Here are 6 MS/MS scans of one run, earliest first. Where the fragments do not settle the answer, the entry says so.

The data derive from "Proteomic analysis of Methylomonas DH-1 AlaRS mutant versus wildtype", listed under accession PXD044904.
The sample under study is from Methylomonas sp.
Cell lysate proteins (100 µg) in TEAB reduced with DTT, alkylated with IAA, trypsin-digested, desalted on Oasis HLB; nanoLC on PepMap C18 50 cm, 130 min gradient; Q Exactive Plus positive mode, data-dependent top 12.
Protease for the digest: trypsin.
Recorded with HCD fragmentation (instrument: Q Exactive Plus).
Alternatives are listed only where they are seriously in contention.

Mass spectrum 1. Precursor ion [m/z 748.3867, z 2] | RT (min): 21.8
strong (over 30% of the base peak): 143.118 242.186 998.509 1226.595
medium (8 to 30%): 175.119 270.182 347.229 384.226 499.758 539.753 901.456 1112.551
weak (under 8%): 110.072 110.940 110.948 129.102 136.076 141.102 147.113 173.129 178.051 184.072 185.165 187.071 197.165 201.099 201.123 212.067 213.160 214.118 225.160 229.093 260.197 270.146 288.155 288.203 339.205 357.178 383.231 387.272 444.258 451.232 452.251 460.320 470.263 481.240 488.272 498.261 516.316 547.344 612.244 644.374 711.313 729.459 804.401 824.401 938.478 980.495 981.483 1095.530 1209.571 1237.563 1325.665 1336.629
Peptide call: (+57.02)-LVNNPPC(+57.02)QEVIR
Conf.: moderate
Competing matches: none close
Observed mass: 1494.759 Da
Fragment assignments: a1 at 143.12 | y1 at 175.12 | int VI-28 at 185.17 | int NN-28 at 201.10 | int VI at 213.16 | int VN at 214.12 | int NN at 229.09 | a2 at 242.19 | b2 at 270.18 | y2 at 288.20 | int QEV at 357.18 | b3 at 384.23 | y3 at 387.27 | y7^2 at 451.23 | int QEVI at 470.26 | b4-17 at 481.24 | y8^2 at 499.76 | y4 at 516.32 | int PPC(+57.02)QE at 612.24 | y5 at 644.37 | int PPC(+57.02)QEV at 711.31 | y6 at 804.40 | y7 at 901.46 | y8-18 at 980.50 | y8-17 at 981.48 | y8 at 998.51 | y9-17 at 1095.53 | y9 at 1112.55 | y10-17 at 1209.57 | y10 at 1226.60 | y11 at 1325.67

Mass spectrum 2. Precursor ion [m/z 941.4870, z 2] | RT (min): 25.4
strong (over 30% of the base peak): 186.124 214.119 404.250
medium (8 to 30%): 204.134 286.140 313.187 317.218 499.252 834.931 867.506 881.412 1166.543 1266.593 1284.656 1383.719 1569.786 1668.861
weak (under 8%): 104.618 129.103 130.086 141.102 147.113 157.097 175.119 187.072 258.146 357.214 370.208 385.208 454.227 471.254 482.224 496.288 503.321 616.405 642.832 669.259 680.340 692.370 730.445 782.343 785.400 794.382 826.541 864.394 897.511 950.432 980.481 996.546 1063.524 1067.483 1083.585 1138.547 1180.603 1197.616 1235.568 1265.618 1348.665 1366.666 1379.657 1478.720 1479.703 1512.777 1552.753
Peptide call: (+57.02)-GVVGEVSNSEHNLVSLGK
Conf.: moderate
Competing matches: none close
Observed mass: 1880.959 Da
Fragment assignments: y1-18 at 129.10 | y1-17 at 130.09 | y1 at 147.11 | int VG at 157.10 | a2 at 186.12 | int GE at 187.07 | y2 at 204.13 | b2 at 214.12 | int SLG at 258.15 | int VGE at 286.14 | b3 at 313.19 | y3 at 317.22 | int VSLG at 357.21 | b4 at 370.21 | int VVGE at 385.21 | y4 at 404.25 | a5 at 471.25 | b5 at 499.25 | y5 at 503.32 | y6 at 616.41 | y12^2 at 642.83 | y13^2 at 692.37 | y7 at 730.45 | y15^2 at 785.40 | y16^2 at 834.93 | y8 at 867.51 | y9 at 996.55 | y10 at 1083.59 | y11-17 at 1180.60 | y11 at 1197.62 | y12 at 1284.66 | b13 at 1379.66 | y13 at 1383.72 | b14 at 1478.72 | y14 at 1512.78 | y15-17 at 1552.75 | y15 at 1569.79 | y16 at 1668.86

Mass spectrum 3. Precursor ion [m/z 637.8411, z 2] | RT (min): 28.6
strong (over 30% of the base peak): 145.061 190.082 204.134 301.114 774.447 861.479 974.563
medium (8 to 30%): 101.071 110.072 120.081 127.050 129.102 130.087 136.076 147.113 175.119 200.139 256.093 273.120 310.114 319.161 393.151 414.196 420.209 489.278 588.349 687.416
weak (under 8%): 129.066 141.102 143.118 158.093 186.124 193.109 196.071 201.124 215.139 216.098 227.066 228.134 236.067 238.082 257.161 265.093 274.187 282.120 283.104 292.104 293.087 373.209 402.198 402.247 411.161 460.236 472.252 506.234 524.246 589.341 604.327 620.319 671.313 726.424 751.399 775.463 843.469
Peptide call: (+57.02)-DQLSSVVSQVR
Conf.: moderate
Competing matches: none close
Observed mass: 1273.668 Da
Fragment assignments: imm. Q at 101.07 | a1 at 145.06 | y1-17 at 158.09 | y1 at 175.12 | int QV-28 at 200.14 | int LS at 201.12 | int SQ at 216.10 | int QV at 228.13 | y2-17 at 257.16 | a2 at 273.12 | y2 at 274.19 | b2-18 at 283.10 | b2 at 301.11 | int SSVV at 373.21 | y3 at 402.25 | b3 at 414.20 | y4-17 at 472.25 | y4 at 489.28 | y5 at 588.35 | y6 at 687.42 | y7 at 774.45 | y8-18 at 843.47 | y8 at 861.48 | y9 at 974.56

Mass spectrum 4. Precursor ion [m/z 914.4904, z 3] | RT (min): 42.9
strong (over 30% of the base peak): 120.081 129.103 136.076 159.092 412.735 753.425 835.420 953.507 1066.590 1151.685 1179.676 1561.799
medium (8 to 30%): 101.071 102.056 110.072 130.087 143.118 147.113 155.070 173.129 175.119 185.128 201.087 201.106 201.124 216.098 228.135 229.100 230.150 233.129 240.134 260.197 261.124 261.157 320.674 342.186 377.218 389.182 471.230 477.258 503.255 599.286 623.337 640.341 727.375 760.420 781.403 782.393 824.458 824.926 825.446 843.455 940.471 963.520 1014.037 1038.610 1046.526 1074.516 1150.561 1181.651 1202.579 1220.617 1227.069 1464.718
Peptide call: RSPEVAIAELLPMIEQKPDAYELK isolated at M+1
Conf.: very high
Competing matches: none close
Observed mass: 2740.449 Da (M+1 peak) | Order not shown by the fragments: R1-A6, P12-I14, P18-D19, A20-E22
Fragment assignments: imm. Q at 101.07 | imm. E at 102.06 | y1-18 at 129.10 | y1-17 at 130.09 | imm. Y at 136.08 | y1 at 147.11 | int AI at 185.13 | int AE at 201.09 | int PM-28 at 201.11 | int PM at 229.10 | y2 at 260.20 | b6^2 at 320.67 | int LPM at 342.19 | b7^2 at 377.22 | b8^2 at 412.74 | int PMIE at 471.23 | b9^2 at 477.26 | int PMIEQ at 599.29 | y5 at 623.34 | b6 at 640.34 | b7 at 753.43 | y13^2 at 781.40 | b8 at 824.46 | b15^2 at 825.45 | y7 at 835.42 | b9 at 953.51 | y8 at 963.52 | b10 at 1066.59 | a11 at 1151.69 | b11 at 1179.68 | y10 at 1220.62 | y13 at 1561.80

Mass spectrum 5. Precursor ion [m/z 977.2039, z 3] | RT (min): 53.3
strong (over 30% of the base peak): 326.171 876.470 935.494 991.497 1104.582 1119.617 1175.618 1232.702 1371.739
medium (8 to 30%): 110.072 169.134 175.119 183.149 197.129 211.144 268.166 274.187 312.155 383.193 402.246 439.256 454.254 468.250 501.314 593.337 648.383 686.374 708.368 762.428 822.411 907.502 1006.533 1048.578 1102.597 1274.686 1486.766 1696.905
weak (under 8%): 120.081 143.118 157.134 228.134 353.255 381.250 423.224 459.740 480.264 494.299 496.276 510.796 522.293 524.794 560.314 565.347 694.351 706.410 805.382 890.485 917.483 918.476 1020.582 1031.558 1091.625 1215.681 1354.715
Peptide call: LQTHLDNLLALPLDPVAIDNNFVGAVR isolated at M+1
Conf.: very high
Competing matches: none close
Observed mass: 2928.590 Da (M+1 peak) | Order not shown by the fragments: L1-L5, P12-L13, G24-A25
Fragment assignments: imm. H at 110.07 | imm. F at 120.08 | int PV-28 at 169.13 | y1 at 175.12 | int LP-28 at 183.15 | int PV at 197.13 | int LP at 211.14 | int NL at 228.13 | int PVA at 268.17 | y2 at 274.19 | int DPV at 312.16 | b3-17 at 326.17 | int PVAI at 381.25 | int DPVA at 383.19 | y4 at 402.25 | int PLDP at 423.22 | int LPLD at 439.26 | b8-17^2 at 459.74 | b8^2 at 468.25 | int PVAID at 496.28 | y5 at 501.31 | int PLDPV at 522.29 | b9^2 at 524.79 | b10^2 at 560.31 | a5 at 565.35 | b5 at 593.34 | y6 at 648.38 | y13^2 at 686.37 | b6 at 708.37 | y7 at 762.43 | b7-17 at 805.38 | b7 at 822.41 | y8 at 876.47 | a8 at 907.50 | b8-18 at 917.48 | b8-17 at 918.48 | b8 at 935.49 | y9 at 991.50 | a9 at 1020.58 | b9-17 at 1031.56 | b9 at 1048.58 | a10 at 1091.63 | b10-17 at 1102.60 | y10 at 1104.58 | b10 at 1119.62 | y11 at 1175.62 | b11-17 at 1215.68 | b11 at 1232.70 | y12 at 1274.69 | y13-17 at 1354.72 | y13 at 1371.74 | y14 at 1486.77 | y16 at 1696.91

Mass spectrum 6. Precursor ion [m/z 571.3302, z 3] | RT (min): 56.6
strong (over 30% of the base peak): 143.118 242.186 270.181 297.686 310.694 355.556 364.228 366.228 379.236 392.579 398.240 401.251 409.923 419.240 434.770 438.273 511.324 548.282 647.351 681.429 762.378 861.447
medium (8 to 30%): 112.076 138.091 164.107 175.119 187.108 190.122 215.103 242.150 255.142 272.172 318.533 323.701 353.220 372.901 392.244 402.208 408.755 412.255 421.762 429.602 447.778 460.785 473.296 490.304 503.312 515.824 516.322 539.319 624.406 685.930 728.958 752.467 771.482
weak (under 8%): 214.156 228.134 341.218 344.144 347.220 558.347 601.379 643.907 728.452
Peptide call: (+57.02)-IVQIIGAVVDVEFPR
Conf.: moderate
Competing matches: none close
Observed mass: 1710.969 Da
Fragment assignments: a1 at 143.12 | y1 at 175.12 | int VD-28 at 187.11 | int QI-28 at 214.16 | int VD at 215.10 | int VQ at 228.13 | int QI at 242.15 | a2 at 242.19 | y2-17 at 255.14 | b2 at 270.18 | y2 at 272.17 | int VQI at 341.22 | int DVE at 344.14 | b3 at 398.24 | int QIIG at 412.26 | y3 at 419.24 | b4 at 511.32 | y4 at 548.28 | b5 at 624.41 | y5 at 647.35 | b6 at 681.43 | b7 at 752.47 | y6 at 762.38 | y7 at 861.45